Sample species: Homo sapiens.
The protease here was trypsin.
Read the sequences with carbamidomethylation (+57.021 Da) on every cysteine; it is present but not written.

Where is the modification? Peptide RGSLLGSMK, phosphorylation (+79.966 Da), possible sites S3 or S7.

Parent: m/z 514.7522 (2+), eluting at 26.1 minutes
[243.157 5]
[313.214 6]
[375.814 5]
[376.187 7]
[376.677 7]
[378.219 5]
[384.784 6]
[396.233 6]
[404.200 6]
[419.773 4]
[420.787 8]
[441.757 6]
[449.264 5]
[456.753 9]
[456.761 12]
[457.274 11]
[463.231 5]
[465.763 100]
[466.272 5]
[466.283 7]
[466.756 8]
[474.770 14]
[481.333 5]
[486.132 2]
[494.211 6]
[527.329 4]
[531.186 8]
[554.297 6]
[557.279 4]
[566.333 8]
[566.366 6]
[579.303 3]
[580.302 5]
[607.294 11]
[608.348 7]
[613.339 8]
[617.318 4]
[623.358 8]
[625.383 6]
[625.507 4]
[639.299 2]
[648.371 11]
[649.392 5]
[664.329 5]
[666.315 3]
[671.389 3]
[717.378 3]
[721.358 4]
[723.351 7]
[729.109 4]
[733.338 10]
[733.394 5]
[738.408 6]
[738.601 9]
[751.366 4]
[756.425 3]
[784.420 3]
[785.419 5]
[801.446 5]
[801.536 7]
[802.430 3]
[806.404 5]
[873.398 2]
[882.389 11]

Site = S3; peptide = RGS(ph)LLGSMK. Ion evidence (b4 at 494.211, b5 at 607.294 and y6 at 648.371) fits S3, not S7.

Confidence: almost certain, 99%
Peak annotations:
mz,ion
465.763,precursor-98^2+
882.389,b8
607.294,b5
648.371,y6
733.338,b7-18
566.333,b6-98
396.233,b4-98
494.211,b4
404.200,y4-18
784.420,b8-98
579.303,a5